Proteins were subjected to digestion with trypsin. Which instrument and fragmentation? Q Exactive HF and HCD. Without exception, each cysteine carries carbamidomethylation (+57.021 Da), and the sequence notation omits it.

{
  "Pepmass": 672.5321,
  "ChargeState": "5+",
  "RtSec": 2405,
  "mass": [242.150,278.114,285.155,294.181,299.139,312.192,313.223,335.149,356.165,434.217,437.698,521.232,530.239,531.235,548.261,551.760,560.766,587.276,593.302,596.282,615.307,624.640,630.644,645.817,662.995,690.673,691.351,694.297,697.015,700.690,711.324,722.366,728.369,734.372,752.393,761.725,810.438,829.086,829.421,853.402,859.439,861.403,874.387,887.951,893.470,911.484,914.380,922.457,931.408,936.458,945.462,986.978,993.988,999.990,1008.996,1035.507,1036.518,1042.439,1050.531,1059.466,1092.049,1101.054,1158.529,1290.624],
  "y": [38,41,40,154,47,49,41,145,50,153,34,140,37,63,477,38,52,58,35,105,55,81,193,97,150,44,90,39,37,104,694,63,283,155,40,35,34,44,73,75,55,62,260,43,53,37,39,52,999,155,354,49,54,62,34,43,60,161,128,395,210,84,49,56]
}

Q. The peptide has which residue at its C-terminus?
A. Arginine (R).

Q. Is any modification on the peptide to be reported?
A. No.

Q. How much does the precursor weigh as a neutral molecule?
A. The m/z less the proton mass (1.00728), all multiplied by 5, is 3357.624 Da.

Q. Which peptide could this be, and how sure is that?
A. LAGVDHMHTGTAVGKLEGDPLTVQGYYNVCR
Estimated confidence: very high, 99%
Other contenders: none

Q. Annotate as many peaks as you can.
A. y2 = 335.149, y3 = 434.217, y4 = 548.261, y5 = 711.324, y5 2+ = 356.165, y6 = 874.387, y6 2+ = 437.698, y7 = 931.408, y8 = 1059.466, y8 2+ = 530.239, y9 = 1158.529, b3 = 242.150, b6 = 593.302, b8 = 861.403, b11 2+ = 560.766, b12 2+ = 596.282, b13 = 1290.624, b13 2+ = 645.817, b17 2+ = 859.439, b18 2+ = 887.951, b19 2+ = 945.462, b19 3+ = 630.644, b20 2+ = 993.988, b20 3+ = 662.995, b21 2+ = 1050.531, b21 3+ = 700.690, b22 2+ = 1101.054, b22 3+ = 734.372, b25 3+ = 829.086, y4-NH3 = 531.235, y5-NH3 = 694.297, y7-NH3 = 914.380, y8-NH3 = 1042.439, b11-H2O 2+ = 551.760, b12-H2O 2+ = 587.276, b19-H2O 2+ = 936.458, b22-H2O 2+ = 1092.049, int(YN) = 278.114, int(VQG) = 285.155, int(PLT-H2O) = 294.181, int(PLT) = 312.192, b25 3+ isotope = 829.421